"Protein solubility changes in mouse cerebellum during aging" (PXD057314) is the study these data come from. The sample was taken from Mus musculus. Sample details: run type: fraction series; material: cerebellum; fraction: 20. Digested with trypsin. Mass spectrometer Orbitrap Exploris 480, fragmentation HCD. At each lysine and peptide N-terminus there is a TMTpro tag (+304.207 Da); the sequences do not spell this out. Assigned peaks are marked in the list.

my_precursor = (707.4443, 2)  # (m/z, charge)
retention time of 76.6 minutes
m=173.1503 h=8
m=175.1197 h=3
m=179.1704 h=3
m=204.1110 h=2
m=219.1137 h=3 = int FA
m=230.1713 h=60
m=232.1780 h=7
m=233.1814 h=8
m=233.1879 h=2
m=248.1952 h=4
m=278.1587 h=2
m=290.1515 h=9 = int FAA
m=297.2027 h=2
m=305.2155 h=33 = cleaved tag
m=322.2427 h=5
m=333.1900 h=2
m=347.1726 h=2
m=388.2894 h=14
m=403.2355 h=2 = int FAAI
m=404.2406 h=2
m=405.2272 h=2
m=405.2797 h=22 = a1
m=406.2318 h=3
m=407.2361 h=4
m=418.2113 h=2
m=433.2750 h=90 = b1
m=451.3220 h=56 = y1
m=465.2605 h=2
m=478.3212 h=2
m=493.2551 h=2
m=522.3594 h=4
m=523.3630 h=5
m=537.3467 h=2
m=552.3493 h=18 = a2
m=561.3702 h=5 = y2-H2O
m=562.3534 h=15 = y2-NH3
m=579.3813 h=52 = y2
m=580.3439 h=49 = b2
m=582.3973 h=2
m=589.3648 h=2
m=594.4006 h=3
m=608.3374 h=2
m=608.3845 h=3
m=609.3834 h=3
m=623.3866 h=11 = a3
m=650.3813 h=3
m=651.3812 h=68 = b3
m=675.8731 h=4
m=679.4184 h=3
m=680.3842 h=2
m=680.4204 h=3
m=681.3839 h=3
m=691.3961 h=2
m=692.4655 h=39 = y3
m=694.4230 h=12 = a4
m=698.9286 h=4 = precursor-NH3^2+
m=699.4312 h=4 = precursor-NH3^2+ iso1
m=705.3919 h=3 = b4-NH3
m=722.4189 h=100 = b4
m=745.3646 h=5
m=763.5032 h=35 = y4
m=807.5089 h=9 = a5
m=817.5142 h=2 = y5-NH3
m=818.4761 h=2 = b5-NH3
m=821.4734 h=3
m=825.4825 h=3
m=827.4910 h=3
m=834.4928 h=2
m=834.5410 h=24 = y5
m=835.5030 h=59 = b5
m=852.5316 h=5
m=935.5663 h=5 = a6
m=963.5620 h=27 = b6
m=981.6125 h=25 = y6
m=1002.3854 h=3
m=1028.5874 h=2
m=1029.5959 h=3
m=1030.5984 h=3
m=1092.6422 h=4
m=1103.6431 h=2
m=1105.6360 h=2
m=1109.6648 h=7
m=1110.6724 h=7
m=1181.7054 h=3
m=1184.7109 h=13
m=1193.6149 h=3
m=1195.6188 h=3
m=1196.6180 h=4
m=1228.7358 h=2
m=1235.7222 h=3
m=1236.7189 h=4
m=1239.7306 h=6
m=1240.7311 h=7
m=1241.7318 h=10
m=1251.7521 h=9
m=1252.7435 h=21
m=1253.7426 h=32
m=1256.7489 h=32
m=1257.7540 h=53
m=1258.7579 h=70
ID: QFAAIQK
P(correct): 99%
Lower-ranked matches: n/a
Formula: C53[13C]14H110N12[15N]4O16
Intensity explained: 60%
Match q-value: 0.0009
Protein: Ubiquitin conjugation factor E4 A (Ube4a, E9Q735)
Protein positions: 27-33
Organism: Mus musculus
Observed mass: 1412.874 Da
Order not shown by the fragments: none